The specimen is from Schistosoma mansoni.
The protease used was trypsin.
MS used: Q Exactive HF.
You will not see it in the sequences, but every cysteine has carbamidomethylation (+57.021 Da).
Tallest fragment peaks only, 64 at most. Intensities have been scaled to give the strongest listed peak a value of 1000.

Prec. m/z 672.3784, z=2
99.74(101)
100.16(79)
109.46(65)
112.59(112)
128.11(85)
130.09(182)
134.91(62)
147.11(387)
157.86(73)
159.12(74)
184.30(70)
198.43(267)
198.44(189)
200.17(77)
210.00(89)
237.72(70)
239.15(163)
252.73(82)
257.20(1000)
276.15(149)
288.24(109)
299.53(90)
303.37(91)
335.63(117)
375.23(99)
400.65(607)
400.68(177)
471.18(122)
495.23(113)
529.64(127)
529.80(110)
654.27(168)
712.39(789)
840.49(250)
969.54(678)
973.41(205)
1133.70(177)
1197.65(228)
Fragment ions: 147.11 (y1+), 276.15 (y2+), 375.23 (y3+), 712.39 (b6+), 840.49 (b7+), 969.54 (b8+), 1197.65 (b10+), 130.09 (y1-NH3+), 239.15 (b2-NH3+)
Possible peptides:
#1 VRIEVDKEVEK [99%]
Calculated monoisotopic mass: 1342.7456 Da | Error: -2.5 ppm | Share of listed intensity explained: 38% | Backbone bonds with an ion: 5 of 10 | Observed mass: 1342.742 Da | Order taken from the database: V1-D6